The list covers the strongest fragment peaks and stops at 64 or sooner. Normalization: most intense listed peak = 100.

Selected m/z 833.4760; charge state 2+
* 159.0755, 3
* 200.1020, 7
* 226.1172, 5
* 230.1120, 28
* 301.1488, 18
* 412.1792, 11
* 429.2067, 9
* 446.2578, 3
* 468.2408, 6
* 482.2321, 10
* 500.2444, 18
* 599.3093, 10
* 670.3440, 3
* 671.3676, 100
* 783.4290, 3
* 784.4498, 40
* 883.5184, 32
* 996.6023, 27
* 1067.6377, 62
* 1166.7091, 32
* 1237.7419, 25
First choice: TGAAQAVALVLPQLEGK (good)
Modified residues: none | Calculated mass: 1664.9461 Da | Mass error: -5.2 ppm | Backbone bonds with an ion: 11 of 16 | Stretches of unproven order: T1-G2, P12-Q13, L14-K17
Fragment matches:
* 159.0755, 3 "b2"
* 200.1020, 7 "internal-AQ"
* 226.1172, 5 "internal-PQ"
* 230.1120, 28 "b3"
* 301.1488, 18 "b4"
* 412.1792, 11 "b5-NH3"
* 429.2067, 9 "b5"
* 446.2578, 3 "y4"
* 468.2408, 6 "internal-PQLE"
* 482.2321, 10 "b6-H2O"
* 500.2444, 18 "b6"
* 599.3093, 10 "b7"
* 670.3440, 3 "b8"
* 671.3676, 100 "y6"
* 783.4290, 3 "b9"
* 784.4498, 40 "y7"
* 883.5184, 32 "y8"
* 996.6023, 27 "y9"
* 1067.6377, 62 "y10"
* 1166.7091, 32 "y11"
* 1237.7419, 25 "y12"

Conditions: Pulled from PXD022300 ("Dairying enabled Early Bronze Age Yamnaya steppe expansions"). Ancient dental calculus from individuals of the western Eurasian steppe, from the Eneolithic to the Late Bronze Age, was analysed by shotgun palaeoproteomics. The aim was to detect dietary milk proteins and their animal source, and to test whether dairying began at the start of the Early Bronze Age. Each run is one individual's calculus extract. Sample details: organism: Homo sapiens; material: dental calculus (ancient). Digestion protease: trypsin. MS used: Q Exactive HF.